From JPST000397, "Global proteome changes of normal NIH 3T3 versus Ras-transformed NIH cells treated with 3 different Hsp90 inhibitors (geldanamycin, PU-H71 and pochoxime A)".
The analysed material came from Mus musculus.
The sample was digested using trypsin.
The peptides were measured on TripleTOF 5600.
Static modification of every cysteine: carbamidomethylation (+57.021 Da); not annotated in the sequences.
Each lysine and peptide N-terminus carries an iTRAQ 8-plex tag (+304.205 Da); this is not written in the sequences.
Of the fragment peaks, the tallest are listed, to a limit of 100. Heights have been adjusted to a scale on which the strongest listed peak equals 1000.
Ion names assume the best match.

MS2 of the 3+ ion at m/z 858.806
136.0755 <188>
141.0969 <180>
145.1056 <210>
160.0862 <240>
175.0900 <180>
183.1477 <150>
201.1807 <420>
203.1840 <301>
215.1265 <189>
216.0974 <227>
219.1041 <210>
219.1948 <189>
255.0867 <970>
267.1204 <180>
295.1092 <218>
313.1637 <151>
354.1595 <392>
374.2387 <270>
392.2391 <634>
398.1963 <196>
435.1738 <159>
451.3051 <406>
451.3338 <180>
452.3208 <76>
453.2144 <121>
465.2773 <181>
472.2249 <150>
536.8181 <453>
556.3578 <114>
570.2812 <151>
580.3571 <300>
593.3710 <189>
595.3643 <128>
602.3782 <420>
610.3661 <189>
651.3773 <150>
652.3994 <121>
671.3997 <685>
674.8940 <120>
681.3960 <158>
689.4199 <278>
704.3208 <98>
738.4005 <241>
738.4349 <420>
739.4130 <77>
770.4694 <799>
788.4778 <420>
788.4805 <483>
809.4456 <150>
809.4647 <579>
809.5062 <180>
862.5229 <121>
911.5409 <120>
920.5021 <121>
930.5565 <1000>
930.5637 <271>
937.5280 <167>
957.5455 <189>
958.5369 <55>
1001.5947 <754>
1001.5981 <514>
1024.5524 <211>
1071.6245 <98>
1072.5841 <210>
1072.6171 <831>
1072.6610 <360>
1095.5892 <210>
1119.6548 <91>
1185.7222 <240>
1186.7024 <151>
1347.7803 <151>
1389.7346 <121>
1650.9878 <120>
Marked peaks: y2+ +EK = 580.3571, y4+ +SA = 738.4349, y5+ +A = 809.4647, y6+ +Q = 937.5280, y7+ +S = 1024.5524, y8+ +A = 1095.5892, b1+ +S = 392.2391, b3+ +PI = 602.3782, b4+ +S = 689.4199, b5+ +V = 788.4805, b7+ +AA = 930.5565, b8+ +A = 1001.5947, b9+ +A = 1072.6171, b10+ +I = 1185.7222, y6-NH3+ = 920.5021, b4-H2O+ = 671.3997, b5-H2O+ = 770.4694, int(SQ) = 216.0974, int(YM) = 295.1092, Y immonium = 136.0755
Leading candidate: SPISVAAAAIYMASQASAEK
P(correct): 0.99
Next best: none
Cleavages seen: 14 of 19; Taxon: Mus musculus; Order not shown by the fragments: P2-I3, Y11-M12, S17-A18, E19-K20